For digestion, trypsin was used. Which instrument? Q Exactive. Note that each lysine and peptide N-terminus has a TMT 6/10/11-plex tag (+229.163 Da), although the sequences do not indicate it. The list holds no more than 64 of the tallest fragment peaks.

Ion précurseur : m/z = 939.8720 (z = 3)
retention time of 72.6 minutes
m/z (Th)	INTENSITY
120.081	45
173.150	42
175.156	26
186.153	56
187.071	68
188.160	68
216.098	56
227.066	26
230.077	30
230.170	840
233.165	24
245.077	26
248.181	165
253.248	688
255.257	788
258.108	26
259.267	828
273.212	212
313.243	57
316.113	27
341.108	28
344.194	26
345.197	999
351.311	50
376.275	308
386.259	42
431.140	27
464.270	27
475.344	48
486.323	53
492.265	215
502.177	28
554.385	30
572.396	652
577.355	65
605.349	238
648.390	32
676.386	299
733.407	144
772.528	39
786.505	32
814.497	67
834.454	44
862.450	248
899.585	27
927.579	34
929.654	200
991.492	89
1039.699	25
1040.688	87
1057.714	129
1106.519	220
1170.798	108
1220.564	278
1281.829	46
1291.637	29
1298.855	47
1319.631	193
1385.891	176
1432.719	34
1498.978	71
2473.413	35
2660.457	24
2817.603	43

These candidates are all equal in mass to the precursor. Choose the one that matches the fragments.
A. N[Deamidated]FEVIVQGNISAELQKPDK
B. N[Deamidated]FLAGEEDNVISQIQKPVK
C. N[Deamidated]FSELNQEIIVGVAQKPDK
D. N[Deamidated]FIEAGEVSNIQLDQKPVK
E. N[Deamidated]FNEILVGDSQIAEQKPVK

Best fit: B
b and y ions matched: 4 for A, 21 for B, 4 for C, 12 for D and 8 for E.

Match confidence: 99%
Labelled peaks: {"376.275": "y1", "475.344": "y2", "572.396": "y3", "929.654": "y4", "1057.714": "y5", "1170.798": "y6", "1298.855": "y7", "1385.891": "y8", "1498.978": "y9", "2473.413": "y18", "345.197": "b1", "492.265": "b2", "605.349": "b3", "676.386": "b4", "733.407": "b5", "862.450": "b6", "991.492": "b7", "1106.519": "b8", "1220.564": "b9", "1319.631": "b10", "1432.719": "b11", "554.385": "y3-H2O", "1040.688": "y5-NH3", "1281.829": "y7-NH3", "464.270": "a2", "577.355": "a3", "648.390": "a4", "834.454": "a6", "1291.637": "a10", "2817.603": "prec", "187.071": "internal GE", "216.098": "internal SQ", "227.066": "internal ED-H2O", "230.077": "internal DN", "245.077": "internal ED", "258.108": "internal AGE", "316.113": "internal GEE", "431.140": "internal GEED", "486.323": "internal QK", "120.081": "immonium F", "230.170": "intact tag"}